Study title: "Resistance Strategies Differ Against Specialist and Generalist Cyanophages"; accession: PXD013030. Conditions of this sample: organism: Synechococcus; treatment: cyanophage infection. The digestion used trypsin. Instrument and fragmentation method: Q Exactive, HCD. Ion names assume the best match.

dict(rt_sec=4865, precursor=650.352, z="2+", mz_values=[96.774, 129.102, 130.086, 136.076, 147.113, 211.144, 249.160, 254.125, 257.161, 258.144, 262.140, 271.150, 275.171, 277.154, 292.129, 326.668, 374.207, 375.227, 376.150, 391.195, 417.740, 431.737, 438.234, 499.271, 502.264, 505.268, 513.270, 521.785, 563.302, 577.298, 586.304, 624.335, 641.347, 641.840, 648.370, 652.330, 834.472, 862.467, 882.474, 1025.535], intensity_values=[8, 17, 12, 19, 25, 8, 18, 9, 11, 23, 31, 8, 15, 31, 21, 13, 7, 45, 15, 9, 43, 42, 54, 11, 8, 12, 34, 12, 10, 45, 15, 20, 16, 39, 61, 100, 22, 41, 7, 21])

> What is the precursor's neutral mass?
Neutral mass: 1298.689 Da; formula: (m/z − 1.00728) × 2.

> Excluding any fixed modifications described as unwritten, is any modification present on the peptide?
Modifications to report: none.

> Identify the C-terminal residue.
Residue: lysine (K).

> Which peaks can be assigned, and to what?
147.113 y1 +K
275.171 y2 +Q
438.234 y3 +Y
648.370 y5 +PI
882.474 y7 +PH
271.150 b2 +NR
652.330 b5 +FPH
326.668 b5++
862.467 b7 +PI
431.737 b7++
1025.535 b8 +Y
513.270 b8++
577.298 b9++ +Q
129.102 y1-H2O
130.086 y1-NH3
257.161 y2-H2O
258.144 y2-NH3
254.125 b2-NH3
624.335 a5
834.472 a7
641.347 precursor-H2O++
641.840 precursor-NH3++
211.144 internal PI
249.160 internal IY-CO
277.154 internal IY
292.129 internal YQ
374.207 internal PIY
502.264 internal PIYQ
136.076 imm(Y)

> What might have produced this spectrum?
{"NRFPHPIYQK": 0.99}

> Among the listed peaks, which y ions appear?
y1, y2, y3, y5 and y7.

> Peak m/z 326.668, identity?
The peak at m/z 326.668 belongs to b5++, i.e. the first 5 residues (NRFPH), charge 2+.

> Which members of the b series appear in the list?
b2, b5, b7, b8 and b9.

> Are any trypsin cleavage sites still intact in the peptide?
The peptide has 1, after R2.